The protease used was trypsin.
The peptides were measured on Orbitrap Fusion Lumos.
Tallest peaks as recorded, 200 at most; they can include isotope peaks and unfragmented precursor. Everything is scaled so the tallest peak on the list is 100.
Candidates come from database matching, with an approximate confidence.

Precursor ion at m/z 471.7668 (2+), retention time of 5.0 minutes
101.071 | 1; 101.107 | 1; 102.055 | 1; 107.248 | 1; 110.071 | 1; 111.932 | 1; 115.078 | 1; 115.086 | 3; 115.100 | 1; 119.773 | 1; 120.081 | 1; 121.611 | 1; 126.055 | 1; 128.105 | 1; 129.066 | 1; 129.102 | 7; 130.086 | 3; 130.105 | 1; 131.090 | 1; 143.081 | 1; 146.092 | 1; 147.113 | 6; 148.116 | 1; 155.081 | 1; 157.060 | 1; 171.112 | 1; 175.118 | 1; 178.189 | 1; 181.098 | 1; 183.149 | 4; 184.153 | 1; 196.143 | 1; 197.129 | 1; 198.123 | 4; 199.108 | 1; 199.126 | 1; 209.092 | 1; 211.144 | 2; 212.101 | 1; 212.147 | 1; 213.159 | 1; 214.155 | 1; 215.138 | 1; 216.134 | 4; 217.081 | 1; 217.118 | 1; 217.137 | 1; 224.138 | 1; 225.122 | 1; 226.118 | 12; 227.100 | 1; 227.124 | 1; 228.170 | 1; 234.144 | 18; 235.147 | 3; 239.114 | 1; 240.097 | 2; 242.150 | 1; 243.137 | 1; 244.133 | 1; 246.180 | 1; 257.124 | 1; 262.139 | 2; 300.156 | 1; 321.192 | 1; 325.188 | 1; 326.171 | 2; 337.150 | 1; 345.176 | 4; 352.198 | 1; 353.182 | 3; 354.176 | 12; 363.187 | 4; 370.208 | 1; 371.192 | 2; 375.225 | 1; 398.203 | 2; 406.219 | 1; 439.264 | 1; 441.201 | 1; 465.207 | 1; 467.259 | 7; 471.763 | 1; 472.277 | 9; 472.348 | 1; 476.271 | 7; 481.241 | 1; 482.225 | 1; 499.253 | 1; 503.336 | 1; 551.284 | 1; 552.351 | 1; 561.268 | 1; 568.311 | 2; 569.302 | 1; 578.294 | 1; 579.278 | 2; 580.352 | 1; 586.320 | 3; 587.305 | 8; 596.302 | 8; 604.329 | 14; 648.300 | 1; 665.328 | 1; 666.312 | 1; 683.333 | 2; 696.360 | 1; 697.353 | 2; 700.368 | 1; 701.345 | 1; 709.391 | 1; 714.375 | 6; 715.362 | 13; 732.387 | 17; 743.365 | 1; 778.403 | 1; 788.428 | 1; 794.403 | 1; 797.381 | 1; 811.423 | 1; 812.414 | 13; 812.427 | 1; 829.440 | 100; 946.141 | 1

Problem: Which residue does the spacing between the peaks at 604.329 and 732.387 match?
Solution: The separation is 128.058, consistent with glutamine (Q) at residue mass 128.059.

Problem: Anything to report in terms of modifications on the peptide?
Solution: Modifications to report: none.

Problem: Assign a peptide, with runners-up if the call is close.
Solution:
* IPQQLESK, almost certain

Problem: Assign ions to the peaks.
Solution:
| m/z | ion |
|---|---|
| 147.113 | y1 |
| 234.144 | y2 |
| 363.187 | y3 |
| 476.271 | y4 |
| 604.329 | y5 |
| 732.387 | y6 |
| 829.440 | y7 |
| 211.144 | b2 |
| 467.259 | b4 |
| 709.391 | b6 |
| 129.102 | y1-18 |
| 130.086 | y1-17 |
| 216.134 | y2-18 |
| 217.118 | y2-17 |
| 345.176 | y3-18 |
| 586.320 | y5-18 |
| 587.305 | y5-17 |
| 714.375 | y6-18 |
| 715.362 | y6-17 |
| 811.423 | y7-18 |
| 812.414 | y7-17 |
| 406.219 | y7-18(2+) |
| 321.192 | b3-18 |
| 778.403 | b7-18 |
| 183.149 | a2 |
| 439.264 | a4 |
| 471.763 | precursor(2+) |
| 198.123 | internal PQ-28 |
| 214.155 | internal QL-28 |
| 217.081 | internal ES |
| 226.118 | internal PQ |
| 242.150 | internal QL |
| 257.124 | internal QQ |
| 353.182 | internal QLE-18 |
| 354.176 | internal PQQ |
| 370.208 | internal QQL |
| 371.192 | internal QLE |
| 499.253 | internal QQLE |
| 596.302 | internal PQQLE |
| 683.333 | internal PQQLES |
| 101.071 | imm Q |
| 101.107 | imm K |
| 102.055 | imm E |
| 130.105 | y1-18 13C |
| 131.090 | y1-17 13C |
| 148.116 | y1 13C |
| 184.153 | a2 13C |
| 199.126 | internal PQ-28 13C |
| 212.147 | b2 13C |
| 217.137 | y2-18 13C |
| 235.147 | y2 13C |

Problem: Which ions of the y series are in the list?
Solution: y1, y2, y3, y4, y5, y6 and y7.

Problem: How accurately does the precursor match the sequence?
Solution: A theoretical m/z of 471.7664 puts the error at +0.9 ppm.

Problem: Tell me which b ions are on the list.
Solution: b2, b4 and b6.

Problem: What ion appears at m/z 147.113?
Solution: The peak at m/z 147.113 belongs to y1, i.e. the last residue (K), charge 1+.